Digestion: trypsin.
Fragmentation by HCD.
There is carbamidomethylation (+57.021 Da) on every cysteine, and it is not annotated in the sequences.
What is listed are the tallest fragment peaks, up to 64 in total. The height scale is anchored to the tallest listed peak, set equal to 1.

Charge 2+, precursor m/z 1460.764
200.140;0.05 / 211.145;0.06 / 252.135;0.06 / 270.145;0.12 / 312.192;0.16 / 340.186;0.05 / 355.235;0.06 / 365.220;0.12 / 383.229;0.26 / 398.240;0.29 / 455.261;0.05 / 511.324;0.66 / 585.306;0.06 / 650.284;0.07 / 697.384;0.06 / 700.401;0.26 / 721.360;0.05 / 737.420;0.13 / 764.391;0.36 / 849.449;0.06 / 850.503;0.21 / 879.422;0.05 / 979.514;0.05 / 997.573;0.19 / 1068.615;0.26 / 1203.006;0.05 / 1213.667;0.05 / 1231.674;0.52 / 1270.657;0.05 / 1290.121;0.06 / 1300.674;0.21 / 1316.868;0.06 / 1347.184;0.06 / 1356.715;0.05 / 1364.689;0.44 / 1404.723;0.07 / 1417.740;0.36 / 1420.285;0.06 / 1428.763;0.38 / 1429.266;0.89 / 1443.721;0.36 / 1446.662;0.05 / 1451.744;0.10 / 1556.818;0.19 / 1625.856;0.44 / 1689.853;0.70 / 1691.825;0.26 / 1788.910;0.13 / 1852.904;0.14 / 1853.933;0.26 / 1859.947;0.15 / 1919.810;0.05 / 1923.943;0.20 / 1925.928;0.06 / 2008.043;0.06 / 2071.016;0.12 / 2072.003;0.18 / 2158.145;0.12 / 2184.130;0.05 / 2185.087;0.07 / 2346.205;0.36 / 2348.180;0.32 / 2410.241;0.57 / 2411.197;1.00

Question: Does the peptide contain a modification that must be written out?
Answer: Yes, the peptide carries oxidation on M23.

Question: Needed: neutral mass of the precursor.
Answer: The value is 2919.513 Da, the product of (m/z − 1.00728) and 2.

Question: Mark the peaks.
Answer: y6 (764.391) | y7 +D (879.422) | y11 (1364.689) | y14 +PLD (1689.853) | y15 +Y (1852.904) | y16 +A (1923.943) | y17 +F (2071.016) | y18 +L (2184.130) | b2 +IP (211.145) | b3 +T (312.192) | b4 +A (383.229) | b5 +K (511.324) | b7 +PE (737.420) | b8 +L (850.503) | b9 +F (997.573) | b10 +A (1068.615) | b11 +Y (1231.674) | b14 +PLD (1556.818) | y6-CH4SO (700.401) | y14-CH4SO (1625.856) | y15-CH4SO (1788.910) | y16-CH4SO (1859.947) | y20-CH4SO (2346.205) | y23-NH3^2+ (1347.184) | b4-H2O (365.220) | b11-H2O (1213.667) | b23-NH3^2+ (1300.674) | a4 (355.235) | p-CH4SO^2+ (1428.763) | p-H2O^2+ (1451.744) | int AK (200.140) | int PTA-H2O (252.135) | int PTA (270.145) | int PEL (340.186) | int PTAK (398.240) | int PELFAY (721.360) | p-CH4SO^2+ isotope (1429.266) | y17 isotope (2072.003)

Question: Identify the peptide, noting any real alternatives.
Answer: IPTAKPELFAYPLDWSIVDSILM[+15.9949]ER (confidence 99%)

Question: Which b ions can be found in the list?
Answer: b2, b3, b4, b5, b7, b8, b9, b10, b11 and b14.

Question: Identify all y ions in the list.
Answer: y6, y7, y11, y14, y15, y16, y17 and y18.

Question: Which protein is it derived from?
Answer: RNA-binding protein 25 (RBM25, P49756), residues 745 to 769.